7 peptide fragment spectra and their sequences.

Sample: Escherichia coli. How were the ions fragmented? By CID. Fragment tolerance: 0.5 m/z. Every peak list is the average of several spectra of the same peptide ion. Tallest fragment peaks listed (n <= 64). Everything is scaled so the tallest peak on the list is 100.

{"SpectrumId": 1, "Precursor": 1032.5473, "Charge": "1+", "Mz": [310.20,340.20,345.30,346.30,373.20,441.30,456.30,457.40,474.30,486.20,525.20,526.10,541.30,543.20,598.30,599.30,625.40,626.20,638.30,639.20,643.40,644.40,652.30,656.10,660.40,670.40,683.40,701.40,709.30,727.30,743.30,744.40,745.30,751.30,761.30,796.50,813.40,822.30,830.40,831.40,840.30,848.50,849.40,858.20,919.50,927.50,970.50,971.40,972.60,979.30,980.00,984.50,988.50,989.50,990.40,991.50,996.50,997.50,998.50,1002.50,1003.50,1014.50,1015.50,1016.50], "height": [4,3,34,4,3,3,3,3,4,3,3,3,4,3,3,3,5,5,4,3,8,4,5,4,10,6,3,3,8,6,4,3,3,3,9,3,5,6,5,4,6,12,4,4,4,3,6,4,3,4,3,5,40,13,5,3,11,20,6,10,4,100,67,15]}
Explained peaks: 761.30 y6 | 848.50 y7 | 345.30 y3 or a4 | 660.40 y5 or a6 | 1014.50 precursor-H2O | 849.40 y7 13C
Suggested sequence: LASTWEGIR (confidence 99%)
Chemical formula: C46H73N13O14 | Calculated monoisotopic mass: 1031.5400 Da | Cleavages seen: 2 of 8

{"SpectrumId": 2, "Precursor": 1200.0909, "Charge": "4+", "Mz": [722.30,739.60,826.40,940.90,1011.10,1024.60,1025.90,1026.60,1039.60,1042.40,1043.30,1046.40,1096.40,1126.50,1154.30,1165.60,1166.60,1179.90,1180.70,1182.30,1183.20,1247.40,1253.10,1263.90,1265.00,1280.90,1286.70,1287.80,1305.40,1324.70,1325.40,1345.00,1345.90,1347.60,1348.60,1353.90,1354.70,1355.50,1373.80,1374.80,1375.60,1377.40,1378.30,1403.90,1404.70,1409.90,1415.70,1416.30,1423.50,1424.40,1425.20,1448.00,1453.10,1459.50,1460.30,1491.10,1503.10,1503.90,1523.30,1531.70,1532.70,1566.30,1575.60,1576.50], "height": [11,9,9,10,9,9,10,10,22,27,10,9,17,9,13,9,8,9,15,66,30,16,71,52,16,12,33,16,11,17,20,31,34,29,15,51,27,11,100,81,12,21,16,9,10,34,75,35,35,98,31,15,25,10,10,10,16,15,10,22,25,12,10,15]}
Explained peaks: 1011.10 y17(2+) | 1039.60 y18(2+) | 1263.90 y22(2+) | 1345.00 y23(2+) | 1373.80 y24(2+) | 1424.40 y25(2+) | 1531.70 y28(2+) | 1575.60 y29(2+) | 1286.70 y36(3+) | 1353.90 y38(3+) | 739.60 b7 | 826.40 b8 | 1042.40 b10 | 1024.60 b10-H2O | 1404.70 b14-H2O | 1503.10 y27(2+) or b30(2+) | 1043.30 b10 13C
Suggested sequence: LVDLINASDTPPSVLISGSATGYYGDLGEVVVTEEEPPHNEFTHK (confidence 90%)
Chemical formula: C213H326N52O74 | Calculated monoisotopic mass: 4796.3345 Da | Cleavages seen: 12 of 44

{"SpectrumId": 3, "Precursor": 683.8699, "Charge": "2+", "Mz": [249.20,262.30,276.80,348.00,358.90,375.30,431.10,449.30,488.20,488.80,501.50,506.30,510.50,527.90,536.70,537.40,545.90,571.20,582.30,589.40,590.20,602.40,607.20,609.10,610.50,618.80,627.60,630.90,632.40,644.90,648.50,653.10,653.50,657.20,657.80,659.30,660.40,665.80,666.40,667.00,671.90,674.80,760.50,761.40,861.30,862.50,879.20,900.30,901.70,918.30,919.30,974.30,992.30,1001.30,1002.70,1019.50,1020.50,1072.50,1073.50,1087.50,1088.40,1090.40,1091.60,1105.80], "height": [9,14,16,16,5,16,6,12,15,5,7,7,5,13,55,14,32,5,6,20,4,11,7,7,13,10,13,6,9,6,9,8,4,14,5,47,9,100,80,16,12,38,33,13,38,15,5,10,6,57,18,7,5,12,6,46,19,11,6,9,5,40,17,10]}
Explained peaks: 375.30 y3 | 602.40 y5 | 659.30 y6 | 760.50 y7 | 861.30 y8 | 918.30 y9 | 1019.50 y10 | 1090.40 y11 | 545.90 y11(2+) | 276.80 b2 | 348.00 b3 | 449.30 b4 | 506.30 b5 | 607.20 b6 | 879.20 b9 | 992.30 b10 | 900.30 y9-H2O | 1072.50 y11-H2O | 974.30 b10-H2O | 1087.50 b11-H2O | 249.20 a2 | 488.20 y4 or b5-H2O | 674.80 precursor-H2O(2+) | 660.40 y6 13C | 761.40 y7 13C | 919.30 y9 13C | 1020.50 y10 13C | 1091.60 y11 13C
Suggested sequence: LYATGTTGNLISR (confidence 99%)
Chemical formula: C59H99N17O20 | Calculated monoisotopic mass: 1365.7252 Da | Cleavages seen: 9 of 12

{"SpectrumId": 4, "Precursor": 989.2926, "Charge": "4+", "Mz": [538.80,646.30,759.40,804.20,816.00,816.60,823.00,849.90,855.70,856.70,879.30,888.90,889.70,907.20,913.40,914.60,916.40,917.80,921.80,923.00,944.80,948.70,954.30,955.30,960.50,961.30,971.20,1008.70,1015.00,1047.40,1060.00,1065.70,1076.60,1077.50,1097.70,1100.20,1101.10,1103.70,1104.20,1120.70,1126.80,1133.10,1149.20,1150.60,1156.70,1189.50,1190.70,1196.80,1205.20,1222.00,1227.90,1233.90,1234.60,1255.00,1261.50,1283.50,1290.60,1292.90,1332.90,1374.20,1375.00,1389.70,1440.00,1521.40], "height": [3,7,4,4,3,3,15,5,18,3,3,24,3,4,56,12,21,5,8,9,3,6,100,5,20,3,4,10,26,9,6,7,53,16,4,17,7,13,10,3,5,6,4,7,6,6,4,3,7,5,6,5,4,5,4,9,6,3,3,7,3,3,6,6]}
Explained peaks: 646.30 y6 | 759.40 y7 | 816.60 y8 | 913.40 y9 | 1076.60 y10 | 1189.50 y11 | 1290.60 y12 | 1389.70 y13 | 1100.20 b21(2+) | 1205.20 b23(2+) | 1233.90 b24(2+) | 1283.50 b25(2+) | 1332.90 b26(2+) | 888.90 b26(3+) | 1440.00 b28(2+) | 960.50 b28(3+) | 1521.40 b29(2+) | 1103.70 b32(3+) | 954.30 b28-H2O(3+) | 1008.70 b29-H2O(3+) | 823.00 b24(3+) or b16-H2O(2+) | 914.60 y9 13C | 1077.50 y10 13C | 1190.70 y11 13C
Suggested sequence: LNTPPAPHGEGELIVHPITPQPIGVVTIYPGISADVVR (confidence 90%)
Chemical formula: C181H289N47O52 | Calculated monoisotopic mass: 3953.1415 Da | Cleavages seen: 11 of 37

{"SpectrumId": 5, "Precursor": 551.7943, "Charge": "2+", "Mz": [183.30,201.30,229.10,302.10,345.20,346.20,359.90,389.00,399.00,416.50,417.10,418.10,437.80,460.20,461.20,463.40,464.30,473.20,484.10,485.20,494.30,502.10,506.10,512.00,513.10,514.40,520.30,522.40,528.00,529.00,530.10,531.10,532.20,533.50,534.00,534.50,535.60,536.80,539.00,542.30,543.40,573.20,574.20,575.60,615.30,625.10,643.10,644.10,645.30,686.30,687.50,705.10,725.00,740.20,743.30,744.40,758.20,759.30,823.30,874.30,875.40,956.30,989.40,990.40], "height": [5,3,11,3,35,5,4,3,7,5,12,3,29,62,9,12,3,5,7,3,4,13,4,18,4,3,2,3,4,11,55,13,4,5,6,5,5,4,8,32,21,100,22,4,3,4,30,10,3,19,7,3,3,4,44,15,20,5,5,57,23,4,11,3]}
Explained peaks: 345.20 y3 | 460.20 y4 | 573.20 y5 | 686.30 y6 | 743.30 y7 | 874.30 y8 | 437.80 y8(2+) | 989.40 y9 | 229.10 b2 | 417.10 b4 | 530.10 b5 | 643.10 b6 | 758.20 b7 | 956.30 b9 | 399.00 b4-H2O | 512.00 b5-H2O | 625.10 b6-H2O | 740.20 b7-H2O | 389.00 a4 | 502.10 a5 | 542.30 precursor-H2O(2+) | 418.10 b4 13C | 461.20 y4 13C | 513.10 b5-H2O 13C | 531.10 b5 13C | 574.20 y5 13C | 644.10 b6 13C | 744.40 y7 13C | 759.30 b7 13C | 875.40 y8 13C | 990.40 y9 13C
Suggested sequence: IDMGILDPTK (confidence 99%)
Chemical formula: C48H83N11O16S | Calculated monoisotopic mass: 1101.5740 Da | Cleavages seen: 8 of 9

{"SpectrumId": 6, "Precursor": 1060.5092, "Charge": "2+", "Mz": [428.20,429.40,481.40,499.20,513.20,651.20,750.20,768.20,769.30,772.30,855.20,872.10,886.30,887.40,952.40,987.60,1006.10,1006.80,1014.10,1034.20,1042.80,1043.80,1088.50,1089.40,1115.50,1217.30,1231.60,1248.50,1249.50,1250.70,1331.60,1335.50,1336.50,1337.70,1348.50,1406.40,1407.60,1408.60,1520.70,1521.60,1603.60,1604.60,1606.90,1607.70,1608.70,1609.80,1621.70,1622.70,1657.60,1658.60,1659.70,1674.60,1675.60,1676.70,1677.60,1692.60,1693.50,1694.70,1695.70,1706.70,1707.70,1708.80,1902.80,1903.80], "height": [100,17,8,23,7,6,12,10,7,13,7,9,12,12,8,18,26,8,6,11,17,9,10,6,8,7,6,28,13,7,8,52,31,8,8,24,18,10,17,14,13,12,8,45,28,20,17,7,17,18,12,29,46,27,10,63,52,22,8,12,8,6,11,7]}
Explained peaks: 428.20 y4 | 499.20 y5 | 772.30 y7 | 886.30 y8 | 1088.50 y10 | 1248.50 y11 | 1335.50 y12 | 1520.70 y14 | 1607.70 y15 | 1706.70 y16 | 513.20 b5 | 1348.50 b13 | 1621.70 b15 | 1692.60 b16 | 1902.80 b18 | 1231.60 y11-NH3 | 768.20 b8-NH3 | 855.20 b9-NH3 | 1217.30 b12-NH3 | 1331.60 b13-NH3 | 1603.60 b15-H2O | 1674.60 b16-H2O | 1675.60 b16-NH3 | 429.40 y4 13C | 1089.40 y10 13C | 1249.50 y11 13C | 1336.50 y12 13C | 1521.60 y14 13C | 1608.70 y15 13C | 1622.70 b15 13C | 1676.70 b16-NH3 13C | 1693.50 b16 13C | 1707.70 y16 13C | 1903.80 b18 13C
Suggested sequence: GQDIVSNASC[Carbamidomethyl]TTNC[Carbamidomethyl]LAPLAK (confidence 99%)
Chemical formula: C86H146N26O32S2 | Calculated monoisotopic mass: 2119.0038 Da | Cleavages seen: 11 of 19

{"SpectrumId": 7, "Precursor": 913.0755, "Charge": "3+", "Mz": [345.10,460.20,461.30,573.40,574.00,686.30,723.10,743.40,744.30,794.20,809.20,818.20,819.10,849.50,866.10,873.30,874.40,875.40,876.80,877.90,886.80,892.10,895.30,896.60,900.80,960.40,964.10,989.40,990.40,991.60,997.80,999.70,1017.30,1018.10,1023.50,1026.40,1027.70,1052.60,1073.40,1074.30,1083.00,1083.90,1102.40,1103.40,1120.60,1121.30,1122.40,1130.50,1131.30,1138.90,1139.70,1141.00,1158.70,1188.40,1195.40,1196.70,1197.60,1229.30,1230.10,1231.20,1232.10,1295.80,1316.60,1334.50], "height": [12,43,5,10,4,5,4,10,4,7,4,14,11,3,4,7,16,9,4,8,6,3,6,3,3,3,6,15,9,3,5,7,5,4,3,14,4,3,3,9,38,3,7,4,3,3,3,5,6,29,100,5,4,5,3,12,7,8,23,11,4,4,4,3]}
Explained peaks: 345.10 y3 | 460.20 y4 | 573.40 y5 | 686.30 y6 | 743.40 y7 | 874.40 y8 | 989.40 y9 | 964.10 y17(2+) | 818.20 b15(2+) | 997.80 b18(2+) | 1083.00 b20(2+) | 1139.70 b21(2+) | 1196.70 b22(2+) | 794.20 b8-NH3 | 895.30 b9-NH3 | 1074.30 b20-H2O(2+) or b20-NH3(2+) | 461.30 y4 13C | 744.30 y7 13C | 875.40 y8 13C | 990.40 y9 13C
Suggested sequence: GNYGYNAATEEYGNMIDMGILDPTK (confidence 90%)
Chemical formula: C118H177N29O42S2 | Calculated monoisotopic mass: 2736.2047 Da | Cleavages seen: 9 of 24